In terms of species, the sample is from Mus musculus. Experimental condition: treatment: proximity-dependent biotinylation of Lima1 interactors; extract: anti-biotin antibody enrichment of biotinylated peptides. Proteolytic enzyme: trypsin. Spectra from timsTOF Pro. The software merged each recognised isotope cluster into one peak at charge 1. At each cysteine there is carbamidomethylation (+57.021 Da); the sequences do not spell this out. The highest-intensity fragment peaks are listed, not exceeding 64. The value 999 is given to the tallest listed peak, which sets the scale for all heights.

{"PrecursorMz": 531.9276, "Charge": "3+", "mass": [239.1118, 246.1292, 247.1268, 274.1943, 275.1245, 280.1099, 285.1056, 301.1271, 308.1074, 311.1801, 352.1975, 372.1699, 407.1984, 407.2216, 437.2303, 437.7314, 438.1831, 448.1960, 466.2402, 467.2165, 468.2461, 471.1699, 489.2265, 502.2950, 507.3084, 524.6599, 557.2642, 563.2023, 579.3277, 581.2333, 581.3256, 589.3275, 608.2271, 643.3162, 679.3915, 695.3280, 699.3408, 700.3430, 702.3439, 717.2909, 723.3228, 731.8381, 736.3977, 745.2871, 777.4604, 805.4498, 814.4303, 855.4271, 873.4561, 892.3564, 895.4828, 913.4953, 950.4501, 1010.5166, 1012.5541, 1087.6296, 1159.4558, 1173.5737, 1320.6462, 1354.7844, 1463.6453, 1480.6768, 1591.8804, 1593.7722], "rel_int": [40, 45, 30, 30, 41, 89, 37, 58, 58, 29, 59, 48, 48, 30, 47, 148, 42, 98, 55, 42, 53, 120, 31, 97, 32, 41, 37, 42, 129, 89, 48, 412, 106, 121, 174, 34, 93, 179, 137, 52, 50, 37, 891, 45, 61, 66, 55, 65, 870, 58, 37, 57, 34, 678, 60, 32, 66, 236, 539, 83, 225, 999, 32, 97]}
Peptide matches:
- ICFYHHFSVVER | 99%
Precursor mass error: +3.2 ppm
Backbone bonds with an ion: 8 of 11
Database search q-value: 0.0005
Protein: AP-3 complex subunit delta-1 (Ap3d1, O54774)
Organism: Mus musculus
Precursor neutral mass: 1592.761 Da
Residues whose order the peaks leave open: V9-R12
Marked peaks:
1480.6768 → y11
736.3977 → y6
873.4561 → y7
1010.5166 → y8
1320.6462 → y10
589.3275 → y5
1173.5737 → y9
1463.6453 → y11-NH3
471.1699 → int. CFY
608.2271 → int. CFYH
448.1960 → int. FYH
502.2950 → y4
280.1099 → int. CF-CO
308.1074 → int. CF
301.1271 → int. YH
437.2303 → y7^2
246.1292 → a2
275.1245 → int. HH
731.8381 → y11-H2O^2